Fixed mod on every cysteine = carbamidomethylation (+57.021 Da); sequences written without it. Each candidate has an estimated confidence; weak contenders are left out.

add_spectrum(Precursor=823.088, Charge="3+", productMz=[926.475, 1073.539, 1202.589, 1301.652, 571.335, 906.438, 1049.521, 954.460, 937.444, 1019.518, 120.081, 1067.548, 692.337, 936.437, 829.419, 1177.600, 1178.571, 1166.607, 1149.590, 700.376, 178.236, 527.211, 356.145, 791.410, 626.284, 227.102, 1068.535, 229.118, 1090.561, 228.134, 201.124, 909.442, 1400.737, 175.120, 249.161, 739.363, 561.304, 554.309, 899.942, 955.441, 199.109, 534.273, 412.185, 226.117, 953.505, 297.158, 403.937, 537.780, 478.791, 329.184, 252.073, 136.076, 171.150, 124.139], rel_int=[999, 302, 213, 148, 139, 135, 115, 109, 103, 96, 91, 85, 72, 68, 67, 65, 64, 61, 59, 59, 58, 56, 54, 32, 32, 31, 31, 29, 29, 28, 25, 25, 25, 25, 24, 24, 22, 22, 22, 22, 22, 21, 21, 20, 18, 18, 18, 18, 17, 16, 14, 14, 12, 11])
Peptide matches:
1. LNTPQADDVIVVEFPEEPLWR | 0.99
PTMs: none
Formula: C113H171N27O35
Calculated monoisotopic mass: 2466.2431 Da
Matched intensity: 81%
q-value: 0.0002
Source protein: Prolyl endopeptidase (LOC113496371, A0A7E5VSN9)
Protein's organism: Trichoplusia ni
Precursor neutral mass: 2466.242 Da
Assigned peaks: 926.475: y7, 1073.539: y8, 1202.589: y9, 1301.652: y10, 571.335: y4, 1049.521: b10-18, 954.460: b9, 937.444: b9-17, 120.081: imm. F, 1067.548: b10, 692.337: y11-17^2+, 936.437: b9-18, 829.419: y6, 1177.600: y20^2+, 1166.607: b11, 1149.590: b11-17, 700.376: y5, 527.211: int PQADD, 356.145: int PEE, 227.102: int PE, 229.118: int VE, 228.134: b2, 201.124: int VE-28, 909.442: y7-17, 1400.737: y11, 175.120: y1, 554.309: y4-17, 199.109: int TP, 412.185: int PQAD, 226.117: int PQ, 297.158: int PQA, 329.184: b3

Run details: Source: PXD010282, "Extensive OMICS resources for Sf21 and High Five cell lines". Species in the dataset: Spodoptera frugiperda and Trichoplusia ni. The sample: strain: High Five; material: cells; extract: tryptic peptides, high pH reversed-phase prefractionated; method: MaxQuant Andromeda peak list, HCD FTMS. Proteolytic enzyme: trypsin. Note that fragments of known charge are reported as if singly charged.